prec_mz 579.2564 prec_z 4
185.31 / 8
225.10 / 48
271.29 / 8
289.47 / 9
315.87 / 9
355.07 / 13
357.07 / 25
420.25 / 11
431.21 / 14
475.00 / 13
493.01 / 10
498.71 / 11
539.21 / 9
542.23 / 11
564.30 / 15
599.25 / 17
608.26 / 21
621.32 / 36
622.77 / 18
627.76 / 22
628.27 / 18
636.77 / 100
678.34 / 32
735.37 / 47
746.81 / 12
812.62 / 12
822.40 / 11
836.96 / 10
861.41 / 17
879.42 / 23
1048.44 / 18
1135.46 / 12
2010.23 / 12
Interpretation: HSSGGGSRGGSSSGGGYGSGGGGSSSVK
Confidence: probable, 90%
Could also be: none
Molecular formula: C88H140N34O40 | Theoretical neutral mass: 2312.9966 Da | Precursor mass error: -0.0 ppm | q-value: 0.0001 | Protein: Keratin, type II cytoskeletal 2 epidermal (KRT2, P35908) | Protein positions: 596-623 | Residues whose order the peaks leave open: H1-S2, S3-G15, G23-S24, S25-K28
Annotated peaks:
225.10,b2
420.25,y4
431.21,y11-H2O^2+
542.23,b13-H2O^2+
564.30,y6
599.25,b15-H2O^2+
608.26,b15^2+
621.32,y7
627.76,b16-H2O^2+
636.77,b16^2+
678.34,y8
735.37,y9
746.81,b18^2+
822.40,y10
861.41,y11-H2O
879.42,y11

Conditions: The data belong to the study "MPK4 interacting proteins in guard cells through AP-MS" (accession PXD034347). The sample was obtained from Arabidopsis thaliana. Sample conditions: treatment: bait: anti-FLAG immunoprecipitation; extract: anti-FLAG immunoprecipitate. Peptides were generated by digestion with trypsin. Mass spectrometer: Q Exactive. Fragmentation method: HCD.